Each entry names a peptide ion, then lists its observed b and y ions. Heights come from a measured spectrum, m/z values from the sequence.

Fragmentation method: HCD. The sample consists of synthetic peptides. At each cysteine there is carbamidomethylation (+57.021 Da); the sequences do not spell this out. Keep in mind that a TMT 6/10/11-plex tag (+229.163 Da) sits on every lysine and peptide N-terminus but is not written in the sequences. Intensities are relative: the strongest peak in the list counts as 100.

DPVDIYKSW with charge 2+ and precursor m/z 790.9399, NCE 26
345.197 95 b1 | 442.250 2 b2 | 541.318 9 b3 | 618.845 3 y8++ |
645.379 37 b7++ | 649.387 9 y3 | 656.345 63 b4 | 688.895 34 b8++ |
769.429 17 b5 | 812.450 18 y4 | 925.534 62 y5 | 932.493 8 b6 |
1040.561 12 y6 | 1139.630 4 y7 | 1236.683 100 y8

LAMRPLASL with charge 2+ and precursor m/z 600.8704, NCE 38
132.102 15 y1 | 219.134 29 y2 | 290.171 3 y3 | 343.254 80 b1 |
351.220 26 b4++ | 399.747 5 b5++ | 414.291 34 b2 | 456.289 13 b6++ |
491.807 14 b7++ | 500.308 15 y5 | 535.323 24 b8++ | 545.332 100 b3 |
656.409 11 y6 | 701.433 11 b4 | 787.449 7 y7 | 858.487 39 y8

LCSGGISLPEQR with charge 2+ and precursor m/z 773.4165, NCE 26
175.119 32 y1 | 303.178 100 y2 | 343.254 56 b1 | 503.285 24 b2 |
529.273 35 y4 | 590.317 13 b3 | 642.357 10 y5 | 647.338 8 b4 |
704.360 9 b5 | 729.389 21 y6 | 817.444 23 b6 | 899.495 7 y8 |
904.476 30 b7 | 956.516 18 y9 | 1017.560 72 b8 | 1043.548 18 y10 |
1203.579 55 y11 | 1243.655 61 b10 | 1371.714 16 b11

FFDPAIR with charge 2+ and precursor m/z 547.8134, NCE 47
175.119 59 y1 | 288.203 5 y2 | 359.240 3 y3 | 377.239 26 b1 |
456.293 100 y4 | 524.307 15 b2 | 639.334 47 b3 | 736.387 3 b4 |
807.424 3 b5

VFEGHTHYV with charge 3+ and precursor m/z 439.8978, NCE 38
118.086 13 y1 | 281.150 22 y2 | 328.661 3 y5++ | 329.239 100 b1 |
357.172 2 y6++ | 400.219 30 b5++ | 418.208 13 y3 | 450.742 31 b6++ |
476.307 75 b2 | 519.272 19 b7++ | 600.804 2 b8++ | 605.350 50 b3 |
656.315 2 y5 | 662.371 76 b4 | 713.337 4 y6 | 799.430 31 b5 |
900.478 20 b6

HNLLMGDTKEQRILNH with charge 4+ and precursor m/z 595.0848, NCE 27
156.077 31 y1 | 241.140 17 b2++ | 270.120 2 y2 | 297.682 20 b3++ |
354.224 4 b4++ | 367.229 6 b1 | 390.727 2 y6++ | 456.603 3 y9+++ |
481.272 13 b2 | 557.633 2 y12+++ | 594.356 16 b3 | 595.328 100 y13+++ |
633.878 1 y8++ | 652.389 1 y5 | 665.712 2 b13+++ | 684.401 7 y9++ |
703.407 2 b14+++ | 707.440 4 b4 | 741.421 15 b15+++ | 741.915 2 y10++ |
770.426 14 y11++ | 799.442 2 b10++ | 835.946 21 y12++ | 892.488 5 y13++

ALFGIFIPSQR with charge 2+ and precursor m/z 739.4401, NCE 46
175.119 51 y1 | 301.207 88 b1 | 303.178 9 y2 | 390.210 5 y3 |
414.291 48 b2 | 487.262 40 y4 | 561.360 29 b3 | 600.346 9 y5 |
618.381 100 b4 | 731.465 60 b5 | 747.415 9 y6 | 860.499 3 y7 |
878.534 17 b6 | 917.520 8 y8 | 1064.589 8 y9 | 1177.673 6 y10

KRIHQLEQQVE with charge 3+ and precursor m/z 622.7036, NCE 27
148.060 21 y1 | 247.129 21 y2 | 375.187 3 y3 | 497.340 3 b4++ |
561.369 5 b5++ | 617.911 9 b6++ | 682.432 21 b7++ | 746.462 47 b8++ |
810.491 100 b9++ | 860.025 17 b10++

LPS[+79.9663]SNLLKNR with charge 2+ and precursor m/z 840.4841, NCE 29
175.119 8 y1 | 289.162 3 y2 | 343.254 100 b1 | 440.307 3 b2 |
537.335 2 y7++ | 646.420 4 y3 | 669.361 5 y9++ | 759.504 4 y4 |
872.588 2 y5 | 986.631 3 y6 | 1073.663 12 y7 | 1337.714 6 y9

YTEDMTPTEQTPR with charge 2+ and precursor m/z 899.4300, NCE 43
175.119 25 y1 | 272.172 44 y2 | 373.219 6 y3 | 393.234 41 b1 |
494.281 20 b2 | 501.278 23 y4 | 623.324 18 b3 | 738.351 100 b4 |
828.421 18 y7 | 869.391 37 b5 | 929.469 4 y8 | 970.439 27 b6 |
1060.509 21 y9 | 1175.536 4 y10 | 1405.626 6 y12